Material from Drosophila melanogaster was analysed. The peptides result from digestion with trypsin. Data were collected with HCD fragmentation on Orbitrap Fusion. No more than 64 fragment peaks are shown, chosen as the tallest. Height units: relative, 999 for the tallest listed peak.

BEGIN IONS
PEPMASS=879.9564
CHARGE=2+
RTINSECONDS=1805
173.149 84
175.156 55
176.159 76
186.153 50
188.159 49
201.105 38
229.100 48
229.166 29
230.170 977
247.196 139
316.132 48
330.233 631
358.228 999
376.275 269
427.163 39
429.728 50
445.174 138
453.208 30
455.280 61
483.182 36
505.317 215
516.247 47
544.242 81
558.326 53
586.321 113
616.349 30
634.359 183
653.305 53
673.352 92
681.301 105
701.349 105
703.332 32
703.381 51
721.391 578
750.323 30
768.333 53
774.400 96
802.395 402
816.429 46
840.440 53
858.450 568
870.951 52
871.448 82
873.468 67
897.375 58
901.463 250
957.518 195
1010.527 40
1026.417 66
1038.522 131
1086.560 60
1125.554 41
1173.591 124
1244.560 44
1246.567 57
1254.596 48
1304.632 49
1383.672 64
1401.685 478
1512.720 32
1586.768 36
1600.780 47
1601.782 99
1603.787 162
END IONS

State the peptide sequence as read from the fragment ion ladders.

Precursor m/z = 879.9564, charge = 2+, neutral mass = 1757.898 Da.

Series: y; read from: C-terminus; start: water plus a proton (19.018):
y1 376.275: +357.257 = K(+229.16)
y2 505.317: +129.042 = E
y3 634.359: +129.042 = E
y4 721.391: +87.032 = S
y5 858.450: +137.059 = H
y6 957.518: +99.068 = V
y7 1086.560: +129.042 = E
y8 1173.591: +87.031 = S
y9 1304.632: +131.041 = M
y10 1401.685: +97.053 = P
Intact peptide (MH+) less the final y ion: 357.22 = Q with the terminal +229.16

Start at 1.007 (a proton) and follow the b series from the N-terminus:
b1 358.228: +357.221 = Q with the terminal +229.16
b2 455.280: +97.052 = P
b3 586.321: +131.041 = M
b4 673.352: +87.031 = S
b5 802.395: +129.043 = E
b6 901.463: +99.068 = V
b7 1038.522: +137.059 = H
b8 1125.554: +87.032 = S
b9 1254.596: +129.042 = E
Between the last b ion and the whole peptide (MH+ - H2O): 486.30 = a gap that may be E + K(+229.16) (this step gives no order)

The assignment is [+229.1629]-QPMSEVHSEEK[+229.1629], and calculation gives its mass as 1757.902 Da.

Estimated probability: 99%
Peak identities: int PM-CO at 201.11 | int PM at 229.10 | intact tag at 230.17 | int PMS at 316.13 | a1 at 330.23 | b1 at 358.23 | y1 at 376.28 | y5^2 at 429.73 | int PMSE at 445.17 | int SEVH at 453.21 | b2 at 455.28 | int HSEE at 483.18 | y2 at 505.32 | int PMSEV at 544.24 | a3 at 558.33 | b3 at 586.32 | y3-H2O at 616.35 | y3 at 634.36 | b4 at 673.35 | int PMSEVH at 681.30 | y10^2 at 701.35 | y4-H2O at 703.38 | y4 at 721.39 | a5 at 774.40 | b5 at 802.40 | y5-H2O at 840.44 | y5 at 858.45 | prec-H2O^2 at 870.95 | prec-NH3^2 at 871.45 | a6 at 873.47 | b6 at 901.46 | y6 at 957.52 | a7 at 1010.53 | b7 at 1038.52 | y7 at 1086.56 | b8 at 1125.55 | y8 at 1173.59 | b9 at 1254.60 | y9 at 1304.63 | y10-H2O at 1383.67 | y10 at 1401.69